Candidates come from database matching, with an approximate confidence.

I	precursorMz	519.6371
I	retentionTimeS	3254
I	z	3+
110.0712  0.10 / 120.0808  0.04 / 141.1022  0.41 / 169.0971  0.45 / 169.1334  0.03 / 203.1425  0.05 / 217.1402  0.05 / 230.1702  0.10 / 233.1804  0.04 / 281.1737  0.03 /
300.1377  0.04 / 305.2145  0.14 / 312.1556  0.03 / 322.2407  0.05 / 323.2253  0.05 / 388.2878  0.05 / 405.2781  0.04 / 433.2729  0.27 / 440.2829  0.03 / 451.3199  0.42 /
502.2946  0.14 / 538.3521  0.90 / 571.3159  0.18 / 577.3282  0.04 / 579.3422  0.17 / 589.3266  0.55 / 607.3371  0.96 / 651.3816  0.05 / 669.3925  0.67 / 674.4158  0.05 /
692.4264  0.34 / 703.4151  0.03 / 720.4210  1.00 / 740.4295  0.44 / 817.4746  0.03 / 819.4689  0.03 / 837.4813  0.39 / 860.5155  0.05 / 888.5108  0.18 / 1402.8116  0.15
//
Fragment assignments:
451.32 y1
538.35 y2
669.39 y3
740.43 y4
837.48 y5
433.27 b1
607.34 b3
720.42 b4
817.47 b5
888.51 b6
651.38 y3-H2O
819.47 y5-H2O
502.29 b2-H2O
589.33 b3-H2O
405.28 a1
579.34 a3
692.43 a4
860.52 a6
141.10 int. PA-CO
169.10 int. PA
300.14 int. PAM
305.21 cleaved tag
Assignment: (tmtpro)-QSSLPAMSK(tmtpro)
Match confidence: high
Runners-up: nothing close
Modified residues: a TMTpro tag on the N-terminus and a TMTpro tag on K9
Elemental formula: C55[13C]14H119N13[15N]4O20S
Precursor mass error: +0.4 ppm
Intensity explained: 87%
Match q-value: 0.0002

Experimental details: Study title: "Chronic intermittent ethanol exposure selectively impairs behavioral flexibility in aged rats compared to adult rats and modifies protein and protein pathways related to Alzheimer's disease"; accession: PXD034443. Sample: Rattus norvegicus. Experimental condition: material: hippocampus; time: young adult (8 weeks old at start); tmt mix: ethanol gavage and water gavage rats; fraction: 10. Protein cleavage by trypsin. MS/MS acquired on Q Exactive HF.